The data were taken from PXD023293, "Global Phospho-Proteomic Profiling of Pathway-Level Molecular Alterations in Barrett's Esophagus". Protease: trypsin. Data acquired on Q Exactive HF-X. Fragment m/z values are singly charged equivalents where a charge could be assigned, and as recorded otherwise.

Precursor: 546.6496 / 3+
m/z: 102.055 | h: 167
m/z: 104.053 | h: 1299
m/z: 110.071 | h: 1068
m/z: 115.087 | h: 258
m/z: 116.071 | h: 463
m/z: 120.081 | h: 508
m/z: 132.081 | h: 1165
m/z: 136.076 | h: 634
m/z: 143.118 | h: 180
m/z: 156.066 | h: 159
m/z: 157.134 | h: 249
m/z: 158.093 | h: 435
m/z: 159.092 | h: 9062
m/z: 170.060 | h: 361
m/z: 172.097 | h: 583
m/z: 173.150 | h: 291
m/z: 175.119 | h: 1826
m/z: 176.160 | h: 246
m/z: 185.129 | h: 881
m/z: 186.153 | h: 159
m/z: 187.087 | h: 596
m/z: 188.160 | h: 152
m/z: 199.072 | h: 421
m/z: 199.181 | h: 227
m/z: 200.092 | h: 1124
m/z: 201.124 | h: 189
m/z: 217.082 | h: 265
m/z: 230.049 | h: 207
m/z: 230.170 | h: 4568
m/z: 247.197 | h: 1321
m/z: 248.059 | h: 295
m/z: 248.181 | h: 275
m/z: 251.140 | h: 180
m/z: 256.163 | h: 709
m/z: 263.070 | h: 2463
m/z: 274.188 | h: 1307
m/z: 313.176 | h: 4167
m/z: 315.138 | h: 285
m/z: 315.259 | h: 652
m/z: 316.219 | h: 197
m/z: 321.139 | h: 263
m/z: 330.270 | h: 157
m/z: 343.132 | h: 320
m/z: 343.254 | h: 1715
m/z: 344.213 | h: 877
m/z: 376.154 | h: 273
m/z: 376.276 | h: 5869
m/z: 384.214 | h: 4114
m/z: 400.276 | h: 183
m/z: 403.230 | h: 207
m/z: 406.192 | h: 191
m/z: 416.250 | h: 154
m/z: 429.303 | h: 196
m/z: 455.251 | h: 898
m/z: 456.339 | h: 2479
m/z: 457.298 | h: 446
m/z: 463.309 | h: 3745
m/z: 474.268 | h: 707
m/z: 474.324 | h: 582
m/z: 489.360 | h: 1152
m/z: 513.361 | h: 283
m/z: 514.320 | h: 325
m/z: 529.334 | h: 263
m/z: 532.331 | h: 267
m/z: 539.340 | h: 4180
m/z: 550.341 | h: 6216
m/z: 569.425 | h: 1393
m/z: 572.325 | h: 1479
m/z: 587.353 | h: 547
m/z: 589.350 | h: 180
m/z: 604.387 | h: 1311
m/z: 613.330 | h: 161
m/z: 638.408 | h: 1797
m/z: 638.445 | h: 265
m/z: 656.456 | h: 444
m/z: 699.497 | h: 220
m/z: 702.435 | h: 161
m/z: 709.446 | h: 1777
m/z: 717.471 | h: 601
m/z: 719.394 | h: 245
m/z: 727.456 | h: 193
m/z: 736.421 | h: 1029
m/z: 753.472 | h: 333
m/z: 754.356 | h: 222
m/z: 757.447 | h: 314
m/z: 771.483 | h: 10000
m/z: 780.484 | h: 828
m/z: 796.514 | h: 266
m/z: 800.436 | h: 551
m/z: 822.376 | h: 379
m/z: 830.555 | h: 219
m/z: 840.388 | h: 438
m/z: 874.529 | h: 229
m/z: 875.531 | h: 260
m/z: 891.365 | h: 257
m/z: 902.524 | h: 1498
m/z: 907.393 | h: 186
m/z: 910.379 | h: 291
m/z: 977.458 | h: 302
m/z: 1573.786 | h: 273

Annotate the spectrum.
376.276 (y1), 463.309 (y2), 550.341 (y3), 736.421 (y4), 343.254 (b1), 456.339 (b2), 569.425 (b3), 656.456 (b4), 771.483 (b5), 902.524 (b6), 532.331 (y3-H2O), 719.394 (y4-NH3), 638.445 (b4-H2O), 753.472 (b5-H2O), 315.259 (a1), 874.529 (a6), 201.124 (int. LS), 104.053 (Imm-M), 159.092 (Imm-W), 230.170 (tag ion)

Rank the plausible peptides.
1) (+229.16)-LLLSDMWSSK(+229.16) (confident, 99%)

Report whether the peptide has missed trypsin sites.
Missed sites: 0.

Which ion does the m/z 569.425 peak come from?
m/z 569.425: b3, the first 3 residues (LLL), charge 1+.

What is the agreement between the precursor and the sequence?
Error +0.3 ppm vs. calculated m/z 546.6494.